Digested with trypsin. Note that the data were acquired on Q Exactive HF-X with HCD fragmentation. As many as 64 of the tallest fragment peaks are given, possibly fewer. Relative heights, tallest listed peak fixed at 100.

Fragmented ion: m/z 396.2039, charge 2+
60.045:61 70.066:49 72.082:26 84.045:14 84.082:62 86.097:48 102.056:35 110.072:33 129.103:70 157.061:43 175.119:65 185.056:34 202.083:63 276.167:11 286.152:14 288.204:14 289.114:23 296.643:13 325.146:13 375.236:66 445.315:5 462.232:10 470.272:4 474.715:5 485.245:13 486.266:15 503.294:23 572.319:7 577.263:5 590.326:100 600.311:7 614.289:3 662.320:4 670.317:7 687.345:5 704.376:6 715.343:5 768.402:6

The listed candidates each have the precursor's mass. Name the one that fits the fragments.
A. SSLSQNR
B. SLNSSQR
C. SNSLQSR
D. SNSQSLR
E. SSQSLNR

D, SNSQSLR.

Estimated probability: 99%
Identified fragments: {"60.045": "a_1", "84.045": "immonium Q-NH3", "86.097": "immonium L/I", "175.119": "y_1", "185.056": "b_2-NH3", "202.083": "b_2", "288.204": "y_2", "289.114": "b_3", "375.236": "y_3", "486.266": "y_4-NH3", "503.294": "y_4", "572.319": "y_5-H2O", "590.326": "y_5", "687.345": "y_6-NH3", "704.376": "y_6"}